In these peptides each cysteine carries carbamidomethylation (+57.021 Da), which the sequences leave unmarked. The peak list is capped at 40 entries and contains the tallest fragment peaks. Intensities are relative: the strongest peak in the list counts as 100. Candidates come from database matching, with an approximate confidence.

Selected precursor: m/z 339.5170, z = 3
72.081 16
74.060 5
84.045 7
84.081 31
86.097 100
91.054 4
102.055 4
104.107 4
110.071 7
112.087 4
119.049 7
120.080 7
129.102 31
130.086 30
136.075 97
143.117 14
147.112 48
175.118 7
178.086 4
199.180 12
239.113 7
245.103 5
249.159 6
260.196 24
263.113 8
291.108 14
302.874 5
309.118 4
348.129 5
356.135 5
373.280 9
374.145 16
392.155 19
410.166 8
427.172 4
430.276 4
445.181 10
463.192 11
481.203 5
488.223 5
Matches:
#1 (ac)-EHTAYLIK (prob. 0.80)
Observed mass: 1015.529 Da
Peak identities: y1++ (74.060), immonium E-H2O (84.045), immonium K-NH3 (84.081), immonium L/I (86.097), immonium E (102.055), immonium H (110.071), y1-H2O+ (129.102), y1-NH3+ (130.086), immonium Y (136.075), y1+ (147.112), int HT (239.113), y2+ (260.196), b2-H2O+ (291.108), b2+ (309.118), y3+ (373.280), b3-H2O+ (392.155), b3+ (410.166), b4-H2O+ (463.192), b4+ (481.203)

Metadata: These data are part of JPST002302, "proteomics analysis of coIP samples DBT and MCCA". The sample material stems from Mus musculus. Conditions of this sample: genotype: wild type; treatment: anti-MCCA antibody pull-down. Proteins were subjected to digestion with trypsin. Instrument used: Q Exactive. Fragmentation used: HCD.